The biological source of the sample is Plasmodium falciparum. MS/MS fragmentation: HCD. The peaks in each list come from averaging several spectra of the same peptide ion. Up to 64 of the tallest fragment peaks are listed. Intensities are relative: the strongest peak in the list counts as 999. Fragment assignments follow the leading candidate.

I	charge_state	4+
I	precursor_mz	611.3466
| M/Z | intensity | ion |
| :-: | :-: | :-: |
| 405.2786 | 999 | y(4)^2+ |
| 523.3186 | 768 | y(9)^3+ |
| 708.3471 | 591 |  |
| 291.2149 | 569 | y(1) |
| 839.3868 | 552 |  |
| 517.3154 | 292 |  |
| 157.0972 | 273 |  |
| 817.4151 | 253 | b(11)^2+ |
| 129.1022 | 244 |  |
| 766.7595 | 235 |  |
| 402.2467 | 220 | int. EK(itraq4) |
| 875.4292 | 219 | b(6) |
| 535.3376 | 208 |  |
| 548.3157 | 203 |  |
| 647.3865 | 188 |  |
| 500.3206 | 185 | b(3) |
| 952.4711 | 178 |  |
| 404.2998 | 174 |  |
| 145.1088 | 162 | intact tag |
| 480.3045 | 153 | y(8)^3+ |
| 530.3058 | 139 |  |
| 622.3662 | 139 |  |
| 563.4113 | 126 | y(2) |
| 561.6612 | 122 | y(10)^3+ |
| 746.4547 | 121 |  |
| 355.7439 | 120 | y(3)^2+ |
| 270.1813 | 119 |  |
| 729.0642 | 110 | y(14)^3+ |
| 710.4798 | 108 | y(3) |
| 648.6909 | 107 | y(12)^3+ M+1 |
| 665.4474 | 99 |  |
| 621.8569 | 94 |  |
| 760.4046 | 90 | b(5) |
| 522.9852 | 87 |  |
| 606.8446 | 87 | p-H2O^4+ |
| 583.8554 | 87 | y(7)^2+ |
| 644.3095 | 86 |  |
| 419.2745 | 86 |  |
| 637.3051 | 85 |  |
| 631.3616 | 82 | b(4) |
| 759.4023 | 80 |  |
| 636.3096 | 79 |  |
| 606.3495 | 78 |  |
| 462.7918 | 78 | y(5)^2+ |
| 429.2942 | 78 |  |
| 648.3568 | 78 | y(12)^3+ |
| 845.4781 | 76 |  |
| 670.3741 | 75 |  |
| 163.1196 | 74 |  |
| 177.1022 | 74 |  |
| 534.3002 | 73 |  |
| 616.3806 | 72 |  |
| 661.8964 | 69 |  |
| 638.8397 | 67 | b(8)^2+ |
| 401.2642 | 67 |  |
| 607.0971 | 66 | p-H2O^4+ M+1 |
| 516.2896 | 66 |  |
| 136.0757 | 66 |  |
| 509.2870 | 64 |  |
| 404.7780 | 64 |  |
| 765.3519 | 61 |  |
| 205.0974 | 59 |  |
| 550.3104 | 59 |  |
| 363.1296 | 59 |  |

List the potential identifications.
(itraq4)-LIEMEDEK(itraq4)LEDVFK(itraq4)K(itraq4)
Probability correct: 99%
Runners-up: none found

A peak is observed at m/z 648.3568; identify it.
The signal at m/z 648.3568 is annotated y(12)^3+: the last 12 residues (MEDEKLEDVFKK), charge 3+.

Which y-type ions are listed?
y1, y2, y3, y4, y5, y7, y8, y9, y10, y12 and y14.

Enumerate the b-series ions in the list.
b3, b4, b5, b6, b8 and b11.